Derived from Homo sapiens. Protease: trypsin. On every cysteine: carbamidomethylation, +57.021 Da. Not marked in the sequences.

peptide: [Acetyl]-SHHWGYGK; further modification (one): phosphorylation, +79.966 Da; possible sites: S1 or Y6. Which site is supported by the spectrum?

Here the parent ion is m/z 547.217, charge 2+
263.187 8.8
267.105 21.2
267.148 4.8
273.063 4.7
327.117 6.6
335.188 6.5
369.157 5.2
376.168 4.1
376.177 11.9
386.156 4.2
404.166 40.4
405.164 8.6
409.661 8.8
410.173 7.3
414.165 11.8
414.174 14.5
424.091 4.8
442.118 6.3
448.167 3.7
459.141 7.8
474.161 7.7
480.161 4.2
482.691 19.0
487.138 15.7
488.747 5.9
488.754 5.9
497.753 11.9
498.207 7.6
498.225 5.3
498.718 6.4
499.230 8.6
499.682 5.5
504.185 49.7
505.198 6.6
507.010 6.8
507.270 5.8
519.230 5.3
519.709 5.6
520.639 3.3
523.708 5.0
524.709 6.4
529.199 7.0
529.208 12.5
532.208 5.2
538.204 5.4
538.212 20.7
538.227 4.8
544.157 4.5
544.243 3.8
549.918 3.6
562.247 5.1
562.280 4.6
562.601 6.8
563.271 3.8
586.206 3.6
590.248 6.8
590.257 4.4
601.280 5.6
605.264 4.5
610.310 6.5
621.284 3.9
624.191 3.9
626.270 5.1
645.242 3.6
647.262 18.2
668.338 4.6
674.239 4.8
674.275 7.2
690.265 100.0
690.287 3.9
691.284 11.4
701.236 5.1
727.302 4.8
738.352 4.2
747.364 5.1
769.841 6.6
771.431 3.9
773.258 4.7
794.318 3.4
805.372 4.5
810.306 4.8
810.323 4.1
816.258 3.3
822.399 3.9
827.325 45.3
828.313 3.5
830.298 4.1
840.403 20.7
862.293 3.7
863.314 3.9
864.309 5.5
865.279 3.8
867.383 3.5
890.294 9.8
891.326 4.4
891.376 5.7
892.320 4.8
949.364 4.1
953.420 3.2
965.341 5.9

The peptide is [Acetyl]-SHHWGY[Phospho]GK; the site is Y6. Placement on Y6 fits y4 at 504.185, y5 at 690.265 and y6 at 827.325; placement on S1 does not.

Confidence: 99%
Fragment ions: b2 (267.105), a3 (376.177), b3-H2O (386.156), b3 (404.166), y6++ (414.165), b7++ (474.161), y7++ (482.691), int. WGY[Phospho] (487.138), precursor-H3PO4++ (498.225), y4 (504.185), precursor-H2O++ (538.212), int. WGY[Phospho]G (544.157), a4 (562.247), b4 (590.248), int. HWGY[Phospho] (624.191), b5 (647.262), y5 (690.265), y6-NH3 (810.306), y6 (827.325), b6 (890.294)